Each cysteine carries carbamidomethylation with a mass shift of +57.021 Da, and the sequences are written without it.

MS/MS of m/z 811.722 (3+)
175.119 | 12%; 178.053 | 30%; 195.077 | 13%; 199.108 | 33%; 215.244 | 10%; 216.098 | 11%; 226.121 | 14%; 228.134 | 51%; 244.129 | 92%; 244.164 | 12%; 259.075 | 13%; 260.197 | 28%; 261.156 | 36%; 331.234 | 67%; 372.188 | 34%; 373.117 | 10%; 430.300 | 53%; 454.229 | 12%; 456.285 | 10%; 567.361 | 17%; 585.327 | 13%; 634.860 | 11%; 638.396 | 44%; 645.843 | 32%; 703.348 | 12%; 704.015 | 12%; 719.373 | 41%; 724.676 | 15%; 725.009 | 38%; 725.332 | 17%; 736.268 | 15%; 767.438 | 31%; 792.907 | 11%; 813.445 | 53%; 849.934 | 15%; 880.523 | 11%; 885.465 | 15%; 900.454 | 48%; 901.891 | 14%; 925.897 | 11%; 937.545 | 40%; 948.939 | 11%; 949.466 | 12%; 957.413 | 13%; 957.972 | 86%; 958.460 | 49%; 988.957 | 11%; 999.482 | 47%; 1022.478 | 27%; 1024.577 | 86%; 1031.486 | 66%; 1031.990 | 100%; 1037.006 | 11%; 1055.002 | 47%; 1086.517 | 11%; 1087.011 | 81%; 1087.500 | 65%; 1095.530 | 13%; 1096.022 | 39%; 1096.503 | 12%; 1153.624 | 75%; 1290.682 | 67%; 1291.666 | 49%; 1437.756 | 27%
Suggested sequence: SGVQM(ox)N(deam)TNFFHESGLEAHVALK
Assignment confidence: 0.98
Could also be: none
Modifications: oxidation on M5 and deamidation on N6; Molecular formula: C106H161N29O35S; Monoisotopic mass: 2432.1431 Da; Matched intensity: 63%; Cleavages seen: 18 of 21; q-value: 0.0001; Order not fixed by the main ion series: S1-V3, L21-K22
Marked peaks: 216.10 = internal-TN; 226.12 = b(3)-H2O; 228.13 = internal-VQ; 244.13 = b(3); 260.20 = y(2); 331.23 = y(3); 372.19 = b(4); 430.30 = y(4); 567.36 = y(5); 638.40 = y(6); 645.84 = y(12)++; 719.37 = y(13)++; 767.44 = y(7); 792.91 = y(14)++; 849.93 = y(15)++; 880.52 = y(8); 900.45 = y(16)++; 937.55 = y(9); 949.47 = y(17)-NH3++; 957.97 = y(17)++; 1022.48 = y(18)-H2O++; 1024.58 = y(10); 1031.49 = y(18)++; 1031.99 = y(18)++ M+1; 1086.52 = y(19)-H2O++; 1087.01 = y(19)-NH3++; 1095.53 = y(19)++; 1153.62 = y(11); 1290.68 = y(12); 1437.76 = y(13)

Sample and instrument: This one is from Homo sapiens. Recorded for this sample: material: depleted plasma; treatment: adalimumab; clinical group: axial spondyloarthritis, responder. The digest was prepared with trypsin. Instrument | Q Exactive HF.